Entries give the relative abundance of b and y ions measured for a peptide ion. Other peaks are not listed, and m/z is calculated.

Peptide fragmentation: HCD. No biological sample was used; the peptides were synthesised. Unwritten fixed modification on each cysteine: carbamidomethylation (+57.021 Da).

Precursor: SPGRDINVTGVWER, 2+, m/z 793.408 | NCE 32
175.119  100 y1, 185.092  8 b2, 242.114  6 b3, 304.162  8 y2
398.215  24 b4, 490.241  18 y3, 499.257  13 b10++, 513.242  33 b5
589.309  7 y4, 626.326  6 b6, 646.331  25 y5, 672.855  14 y11++
701.365  39 y12++, 706.352  7 b13++, 740.369  8 b7, 747.378  42 y6
749.892  20 y13++, 839.437  11 b8, 846.447  27 y7, 940.485  10 b9
960.490  43 y8, 997.506  25 b10, 1073.574  55 y9, 1096.575  45 b11
1188.601  47 y10, 1282.654  13 b12, 1411.696  41 b13

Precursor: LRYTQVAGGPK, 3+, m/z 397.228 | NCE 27
147.113  2 y1, 215.126  7 y5++, 244.166  14 y2, 264.661  3 y6++
267.655  4 b4++, 270.192  7 b2, 301.187  8 y3, 331.685  13 b5++
358.208  55 y4, 381.219  3 b6++, 416.737  1 b7++, 429.246  100 y5
433.256  4 b3, 528.314  42 y6, 534.303  16 b4, 538.796  3 y10++
656.373  3 y7, 662.362  48 b5, 761.430  8 b6

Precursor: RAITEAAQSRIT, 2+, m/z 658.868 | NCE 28
120.066  2 y1, 228.146  3 b2, 233.150  11 y2, 321.682  2 b6++
341.230  4 b3, 357.201  7 b7++, 389.251  2 y3, 421.230  2 b8++
442.277  3 b4, 464.746  2 b9++, 476.283  3 y4, 542.797  100 b10++
571.320  21 b5, 599.339  61 b11++, 642.357  8 b6, 675.378  3 y6
713.394  8 b7, 746.416  15 y7, 841.453  7 b8, 875.458  2 y8
928.485  3 b9, 976.506  3 y9, 1089.590  3 y10, 1160.627  10 y11

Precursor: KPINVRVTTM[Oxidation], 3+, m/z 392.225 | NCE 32
166.053  100 y1, 226.155  10 b2, 267.101  8 y2, 339.239  7 b3
354.729  10 b6++, 454.787  12 b8++, 505.311  8 b9++, 552.350  5 b5
836.429  4 y7

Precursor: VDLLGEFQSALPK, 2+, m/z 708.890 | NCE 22
147.113  2 y1, 215.103  7 b2, 244.166  59 y2, 328.187  63 b3
357.250  13 y3, 428.287  4 y4, 441.271  25 b4, 488.759  1 y9++
498.292  5 b5, 515.319  10 y5, 545.301  7 y10++, 601.843  25 y11++
627.335  11 b6, 643.377  11 y6, 659.356  2 y12++, 774.403  5 b7
790.446  25 y7, 902.462  5 b8, 919.488  14 y8, 976.510  100 y9
989.494  2 b9, 1060.531  7 b10, 1089.594  22 y10, 1173.615  23 b11
1202.678  4 y11, 1270.668  1 b12, 1317.705  2 y12

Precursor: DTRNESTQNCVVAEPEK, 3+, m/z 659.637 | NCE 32
147.113  10 y1, 217.082  4 b2, 276.155  5 y2, 308.638  1 b5++
336.682  2 y6++, 352.154  2 b6++, 373.208  100 y3, 402.678  2 b7++
466.231  3 y8++, 466.707  4 b8++, 487.226  6 b4, 502.251  14 y4
523.729  10 b9++, 573.288  45 y5, 603.744  23 b10++, 616.269  24 b5
653.278  1 b11++, 672.356  86 y6, 702.812  1 b12++, 703.301  23 b6
771.425  38 y7, 804.348  20 b7, 931.439  15 y16++, 931.455  15 y8
932.407  27 b8, 1045.498  14 y9, 1046.450  19 b9, 1206.480  5 b10
1305.549  3 b11

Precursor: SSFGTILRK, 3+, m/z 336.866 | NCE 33
147.113  34 y1, 175.071  13 b2, 303.214  13 y2, 344.229  12 y6++
416.298  51 y3, 529.382  38 y4, 630.430  22 y5, 687.451  100 y6

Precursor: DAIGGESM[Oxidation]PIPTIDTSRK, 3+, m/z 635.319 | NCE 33
147.113  3 y1, 187.071  21 b2, 300.155  6 b3, 357.177  4 b4
459.256  15 y8++, 491.294  9 y4, 564.325  4 y10++, 606.321  8 y5
637.842  2 y11++, 681.358  1 y12++, 719.405  5 y6, 774.390  4 y14++
802.901  14 y15++, 820.452  4 y7, 917.505  100 y8, 1030.589  3 y9
1127.642  32 y10

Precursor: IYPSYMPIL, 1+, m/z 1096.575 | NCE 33
245.186  15 y2, 277.155  28 b2, 342.239  100 y3, 374.207  4 b3
461.239  13 b4, 473.279  30 y4, 624.303  7 b5, 755.343  9 b6
820.427  12 y7, 852.396  3 b7

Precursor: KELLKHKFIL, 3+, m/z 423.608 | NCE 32
132.102  100 y1, 245.186  16 y2, 258.145  7 b2, 329.208  17 y5++
371.229  21 b3, 375.237  5 b6++, 393.255  4 y6++, 439.285  17 b7++
449.797  8 y7++, 484.313  17 b4, 506.339  8 y8++, 512.819  26 b8++
520.349  15 y4, 569.361  10 b9++, 570.861  10 y9++, 612.408  8 b5
657.408  21 y5, 749.467  33 b6, 785.503  11 y6, 877.562  5 b7
898.587  4 y7, 1024.630  3 b8

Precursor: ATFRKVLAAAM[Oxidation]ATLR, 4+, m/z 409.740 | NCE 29
173.092  21 b2, 175.119  70 y1, 195.129  3 y3++, 288.203  69 y2
304.165  4 y5++, 352.216  17 b6++, 389.251  84 y3, 408.758  10 b7++
444.277  26 b8++, 460.288  100 y4, 476.262  4 b4, 479.795  47 b9++
515.314  58 b10++, 604.357  17 b5, 607.323  8 y5, 703.425  11 b6
887.546  6 b8, 958.583  5 b9